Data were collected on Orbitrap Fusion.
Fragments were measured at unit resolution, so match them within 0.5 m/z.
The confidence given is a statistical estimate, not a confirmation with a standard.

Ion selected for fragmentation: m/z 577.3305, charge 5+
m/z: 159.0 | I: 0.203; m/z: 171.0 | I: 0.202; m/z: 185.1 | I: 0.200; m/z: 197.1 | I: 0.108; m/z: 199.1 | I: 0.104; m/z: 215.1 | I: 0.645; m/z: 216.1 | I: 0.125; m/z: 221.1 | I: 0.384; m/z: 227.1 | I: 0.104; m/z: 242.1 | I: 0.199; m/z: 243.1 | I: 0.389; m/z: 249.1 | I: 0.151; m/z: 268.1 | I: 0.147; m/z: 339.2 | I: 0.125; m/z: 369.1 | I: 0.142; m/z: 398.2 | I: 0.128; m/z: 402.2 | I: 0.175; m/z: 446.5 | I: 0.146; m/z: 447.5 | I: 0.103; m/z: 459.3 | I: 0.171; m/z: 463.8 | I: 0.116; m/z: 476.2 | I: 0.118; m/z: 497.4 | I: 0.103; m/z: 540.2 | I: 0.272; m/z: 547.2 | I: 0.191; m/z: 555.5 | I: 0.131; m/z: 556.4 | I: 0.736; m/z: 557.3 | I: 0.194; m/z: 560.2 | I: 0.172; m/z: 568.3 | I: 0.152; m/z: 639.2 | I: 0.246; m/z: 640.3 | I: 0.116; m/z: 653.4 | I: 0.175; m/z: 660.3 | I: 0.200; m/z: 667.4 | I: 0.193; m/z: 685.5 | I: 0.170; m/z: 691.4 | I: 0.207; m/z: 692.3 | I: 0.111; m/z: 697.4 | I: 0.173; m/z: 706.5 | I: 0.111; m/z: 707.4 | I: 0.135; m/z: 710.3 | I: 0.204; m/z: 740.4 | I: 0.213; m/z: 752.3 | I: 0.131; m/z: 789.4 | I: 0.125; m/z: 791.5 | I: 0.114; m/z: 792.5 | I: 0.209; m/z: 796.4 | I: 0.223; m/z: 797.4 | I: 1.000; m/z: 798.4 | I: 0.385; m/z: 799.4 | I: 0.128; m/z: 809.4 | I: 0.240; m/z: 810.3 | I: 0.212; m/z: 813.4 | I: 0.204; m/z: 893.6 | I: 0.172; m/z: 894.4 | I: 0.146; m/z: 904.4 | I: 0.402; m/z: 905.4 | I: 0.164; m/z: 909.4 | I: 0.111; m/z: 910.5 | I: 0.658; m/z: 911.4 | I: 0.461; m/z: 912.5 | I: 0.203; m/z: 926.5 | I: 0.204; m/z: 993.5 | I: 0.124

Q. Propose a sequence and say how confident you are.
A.
* AVEMHAAVIAAVK[Label:13C(6)15N(2)]PLSSSSVLQEPPAK[Label:13C(6)15N(2)]K[Label:13C(6)15N(2)]: 0.99

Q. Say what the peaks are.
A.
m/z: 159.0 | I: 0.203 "none"; m/z: 171.0 | I: 0.202 "b(2)"; m/z: 185.1 | I: 0.200 "none"; m/z: 197.1 | I: 0.108 "none"; m/z: 199.1 | I: 0.104 "none"; m/z: 215.1 | I: 0.645 "none"; m/z: 216.1 | I: 0.125 "none"; m/z: 221.1 | I: 0.384 "none"; m/z: 227.1 | I: 0.104 "none"; m/z: 242.1 | I: 0.199 "none"; m/z: 243.1 | I: 0.389 "none"; m/z: 249.1 | I: 0.151 "none"; m/z: 268.1 | I: 0.147 "none"; m/z: 339.2 | I: 0.125 "none"; m/z: 369.1 | I: 0.142 "none"; m/z: 398.2 | I: 0.128 "none"; m/z: 402.2 | I: 0.175 "none"; m/z: 446.5 | I: 0.146 "none"; m/z: 447.5 | I: 0.103 "none"; m/z: 459.3 | I: 0.171 "y(4)"; m/z: 463.8 | I: 0.116 "y(8)²⁺"; m/z: 476.2 | I: 0.118 "none"; m/z: 497.4 | I: 0.103 "b(10)²⁺"; m/z: 540.2 | I: 0.272 "a(5)"; m/z: 547.2 | I: 0.191 "none"; m/z: 555.5 | I: 0.131 "none"; m/z: 556.4 | I: 0.736 "y(5)"; m/z: 557.3 | I: 0.194 "y(5) M+1"; m/z: 560.2 | I: 0.172 "none"; m/z: 568.3 | I: 0.152 "none"; m/z: 639.2 | I: 0.246 "b(6)"; m/z: 640.3 | I: 0.116 "b(6) M+1"; m/z: 653.4 | I: 0.175 "none"; m/z: 660.3 | I: 0.200 "none"; m/z: 667.4 | I: 0.193 "y(6)-H2O"; m/z: 685.5 | I: 0.170 "y(6)"; m/z: 691.4 | I: 0.207 "none"; m/z: 692.3 | I: 0.111 "none"; m/z: 697.4 | I: 0.173 "none"; m/z: 706.5 | I: 0.111 "none"; m/z: 707.4 | I: 0.135 "none"; m/z: 710.3 | I: 0.204 "b(7)"; m/z: 740.4 | I: 0.213 "none"; m/z: 752.3 | I: 0.131 "none"; m/z: 789.4 | I: 0.125 "none"; m/z: 791.5 | I: 0.114 "none"; m/z: 792.5 | I: 0.209 "y(15)²⁺"; m/z: 796.4 | I: 0.223 "y(7)-NH3"; m/z: 797.4 | I: 1.000 "none"; m/z: 798.4 | I: 0.385 "none"; m/z: 799.4 | I: 0.128 "none"; m/z: 809.4 | I: 0.240 "b(8)"; m/z: 810.3 | I: 0.212 "none"; m/z: 813.4 | I: 0.204 "y(7)"; m/z: 893.6 | I: 0.172 "none"; m/z: 894.4 | I: 0.146 "none"; m/z: 904.4 | I: 0.402 "b(9)-H2O"; m/z: 905.4 | I: 0.164 "b(9)-H2O M+1"; m/z: 909.4 | I: 0.111 "none"; m/z: 910.5 | I: 0.658 "y(17)²⁺ or b(27)³⁺"; m/z: 911.4 | I: 0.461 "none"; m/z: 912.5 | I: 0.203 "none"; m/z: 926.5 | I: 0.204 "y(8)"; m/z: 993.5 | I: 0.124 "b(10)"

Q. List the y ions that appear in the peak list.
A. y4, y5, y6, y7, y8 and y15.

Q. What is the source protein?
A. Zinc finger CCCH domain-containing protein 11A (ZC3H11A, O75152), residues 672 to 699.